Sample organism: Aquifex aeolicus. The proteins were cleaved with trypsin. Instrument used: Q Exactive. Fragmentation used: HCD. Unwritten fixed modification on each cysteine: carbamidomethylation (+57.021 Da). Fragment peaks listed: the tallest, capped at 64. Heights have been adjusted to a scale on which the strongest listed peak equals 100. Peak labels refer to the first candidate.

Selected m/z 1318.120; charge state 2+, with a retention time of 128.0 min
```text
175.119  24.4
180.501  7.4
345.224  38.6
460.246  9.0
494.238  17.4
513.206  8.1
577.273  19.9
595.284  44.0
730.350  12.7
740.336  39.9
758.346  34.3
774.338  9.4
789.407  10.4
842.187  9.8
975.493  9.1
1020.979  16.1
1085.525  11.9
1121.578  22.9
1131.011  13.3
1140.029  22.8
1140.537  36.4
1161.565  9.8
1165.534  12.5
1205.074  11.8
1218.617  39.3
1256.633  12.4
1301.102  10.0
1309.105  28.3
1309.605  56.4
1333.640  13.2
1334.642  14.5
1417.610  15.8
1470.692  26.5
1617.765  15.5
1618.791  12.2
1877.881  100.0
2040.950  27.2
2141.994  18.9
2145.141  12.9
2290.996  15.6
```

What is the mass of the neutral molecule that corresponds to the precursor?
The neutral mass is 2634.225 Da, from (m/z − 1.00728) × 2.

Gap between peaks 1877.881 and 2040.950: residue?
Taking the difference yields 163.069, in agreement with tyrosine (Y), residue mass 163.063.

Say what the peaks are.
175.12 -> y_1; 345.22 -> y_3; 460.25 -> y_4; 494.24 -> b_4; 577.27 -> b_5-H2O; 595.28 -> b_5; 730.35 -> a_6; 740.34 -> b_6-H2O; 758.35 -> b_6; 789.41 -> y_7; 975.49 -> y_8; 1020.98 -> y_17^2+; 1131.01 -> y_19-H2O^2+; 1140.03 -> y_19^2+; 1140.54 -> y_19^2+ 13C; 1165.53 -> b_9; 1218.62 -> y_11; 1309.11 -> precursor-H2O^2+; 1309.61 -> precursor-NH3^2+; 1333.64 -> y_12; 1334.64 -> y_12 13C; 1417.61 -> b_11; 1470.69 -> y_13; 1617.77 -> y_14; 1877.88 -> y_16; 2040.95 -> y_17; 2141.99 -> y_18; 2291.00 -> b_19

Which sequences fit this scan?
* NIEHTYPYFHDGSVWSLEDAVR | 0.99